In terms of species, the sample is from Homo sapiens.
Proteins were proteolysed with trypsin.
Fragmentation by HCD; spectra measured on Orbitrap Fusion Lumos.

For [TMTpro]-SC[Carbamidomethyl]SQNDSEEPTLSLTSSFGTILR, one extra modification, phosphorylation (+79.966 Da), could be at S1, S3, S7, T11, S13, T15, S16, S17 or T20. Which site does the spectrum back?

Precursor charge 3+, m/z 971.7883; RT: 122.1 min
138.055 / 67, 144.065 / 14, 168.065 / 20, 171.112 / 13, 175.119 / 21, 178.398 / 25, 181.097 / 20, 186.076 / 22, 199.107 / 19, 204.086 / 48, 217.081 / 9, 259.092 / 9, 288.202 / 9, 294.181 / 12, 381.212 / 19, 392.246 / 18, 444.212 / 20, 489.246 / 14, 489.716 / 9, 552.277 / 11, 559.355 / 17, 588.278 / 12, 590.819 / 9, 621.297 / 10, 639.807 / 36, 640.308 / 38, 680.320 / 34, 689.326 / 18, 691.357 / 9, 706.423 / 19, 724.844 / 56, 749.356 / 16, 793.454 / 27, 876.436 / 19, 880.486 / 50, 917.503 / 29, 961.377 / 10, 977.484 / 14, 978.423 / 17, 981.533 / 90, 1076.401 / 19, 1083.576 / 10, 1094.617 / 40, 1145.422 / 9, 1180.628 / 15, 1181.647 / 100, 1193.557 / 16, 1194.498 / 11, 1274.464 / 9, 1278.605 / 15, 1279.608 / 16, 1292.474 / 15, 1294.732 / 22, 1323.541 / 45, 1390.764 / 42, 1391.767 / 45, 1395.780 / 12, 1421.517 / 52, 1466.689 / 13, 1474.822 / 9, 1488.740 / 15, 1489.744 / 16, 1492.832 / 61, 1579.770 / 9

Take b1 at 392.246 and b2 at 552.277: this evidence fits S3 and not S1. S3, not S7, is consistent with b5 at 961.377 and b6 at 1076.401. The modification must be on S3, not on T11, to fit b6 at 1076.401, b9 at 1421.517 and y14 at 1492.832. Modification site S3, peptide [TMTpro]-SC[Carbamidomethyl]S[Phospho]QNDSEEPTLSLTSSFGTILR.

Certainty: 99%
Peak annotations: 1181.647 is y11 | 981.533 is y9 | 1492.832 is y14 | 1421.517 is b9 | 880.486 is y8 | 1323.541 is b9-H3PO4 | 1094.617 is y10 | 793.454 is y7 | 1294.732 is y12 | 175.119 is y1 | 181.097 is int PT-H2O | 1076.401 is b6 | 706.423 is y6 | 199.107 is int PT | 392.246 is b1 | 978.423 is b6-H3PO4 | 559.355 is y5 | 749.356 is b4-H3PO4 | 1292.474 is b8 | 171.112 is int PT-CO | 1395.780 is y13 | 1194.498 is b8-H3PO4 | 552.277 is b2 | 621.297 is b3-H3PO4 | 961.377 is b5 | 1145.422 is b7-H2O | 217.081 is int SE | 1474.822 is y14-H2O | 288.202 is y2 | 1274.464 is b8-H2O | 259.092 is int EE